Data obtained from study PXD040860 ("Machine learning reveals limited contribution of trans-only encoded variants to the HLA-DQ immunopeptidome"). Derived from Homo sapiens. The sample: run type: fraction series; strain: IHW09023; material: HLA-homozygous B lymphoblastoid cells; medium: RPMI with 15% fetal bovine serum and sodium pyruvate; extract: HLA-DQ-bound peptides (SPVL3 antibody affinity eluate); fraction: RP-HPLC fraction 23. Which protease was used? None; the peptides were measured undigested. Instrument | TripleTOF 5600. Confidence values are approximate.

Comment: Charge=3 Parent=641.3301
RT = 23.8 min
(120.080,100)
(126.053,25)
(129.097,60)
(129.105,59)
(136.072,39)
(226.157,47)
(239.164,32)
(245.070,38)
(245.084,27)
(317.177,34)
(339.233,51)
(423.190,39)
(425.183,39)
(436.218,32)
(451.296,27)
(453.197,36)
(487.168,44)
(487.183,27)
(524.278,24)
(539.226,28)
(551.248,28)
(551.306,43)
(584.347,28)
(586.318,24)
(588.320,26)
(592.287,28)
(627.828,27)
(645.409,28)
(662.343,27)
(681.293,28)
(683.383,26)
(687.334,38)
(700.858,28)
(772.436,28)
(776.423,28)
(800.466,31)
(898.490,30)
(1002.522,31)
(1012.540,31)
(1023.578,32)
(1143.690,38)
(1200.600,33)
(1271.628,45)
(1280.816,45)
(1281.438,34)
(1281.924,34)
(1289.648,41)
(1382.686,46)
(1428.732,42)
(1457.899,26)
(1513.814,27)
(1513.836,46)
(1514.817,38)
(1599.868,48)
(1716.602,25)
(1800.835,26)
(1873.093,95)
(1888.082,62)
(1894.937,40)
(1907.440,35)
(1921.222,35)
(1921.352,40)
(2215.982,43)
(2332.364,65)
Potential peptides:
* LEHAVHIIEETQLFQD (90%)
Modified residues: none
Theoretical neutral mass: 1920.9581 Da
Protein match: Semaphorin-4D (SEMA4D, Q92854)
Neutral mass: 1920.968 Da
Matched peaks:
120.080,Imm-F
245.070,y2-NH3
586.318,b10^2+
627.828,b11-H2O^2+
687.334,b6
700.858,b12^2+
800.466,b7
1382.686,b12-H2O
1513.814,b13
1514.817,b13 isotope